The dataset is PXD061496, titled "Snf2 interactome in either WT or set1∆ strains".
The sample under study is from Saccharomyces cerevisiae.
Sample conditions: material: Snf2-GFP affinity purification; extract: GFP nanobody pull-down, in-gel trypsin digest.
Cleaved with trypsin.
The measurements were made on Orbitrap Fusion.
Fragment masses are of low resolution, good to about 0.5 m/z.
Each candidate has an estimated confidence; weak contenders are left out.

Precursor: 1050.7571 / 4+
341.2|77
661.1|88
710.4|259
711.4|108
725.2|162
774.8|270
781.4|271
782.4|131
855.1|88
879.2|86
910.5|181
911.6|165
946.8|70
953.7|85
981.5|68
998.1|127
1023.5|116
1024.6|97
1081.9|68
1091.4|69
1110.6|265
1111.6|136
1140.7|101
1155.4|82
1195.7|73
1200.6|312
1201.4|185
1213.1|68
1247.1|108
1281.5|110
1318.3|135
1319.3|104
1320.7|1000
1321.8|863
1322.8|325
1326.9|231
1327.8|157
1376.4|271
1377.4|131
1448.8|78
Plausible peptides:
  NPFNKPNIETGENHNGQSISN(deam)ENDVKPISIEAPQFYR via the M+1 peak [0.70]
Peak labels:
341.2|77 b3-H2O
661.1|88 y11++
710.4|259 y5
711.4|108 y5 isotope
725.2|162 y12++
774.8|270 y13++
781.4|271 y6
782.4|131 y6 isotope
855.1|88 unknown
879.2|86 unknown
910.5|181 y7
911.6|165 unknown
946.8|70 b17++
953.7|85 y16++ or y25+++
981.5|68 unknown
998.1|127 unknown
1023.5|116 y8
1024.6|97 unknown
1081.9|68 unknown
1091.4|69 unknown
1110.6|265 y9
1111.6|136 y9 isotope
1140.7|101 unknown
1155.4|82 unknown
1195.7|73 b11-NH3
1200.6|312 y32+++
1201.4|185 unknown
1213.1|68 unknown
1247.1|108 y22++
1281.5|110 unknown
1318.3|135 unknown
1319.3|104 unknown
1320.7|1000 y11
1321.8|863 y11 isotope
1322.8|325 unknown
1326.9|231 b24++
1327.8|157 unknown
1376.4|271 b25++
1377.4|131 unknown
1448.8|78 y12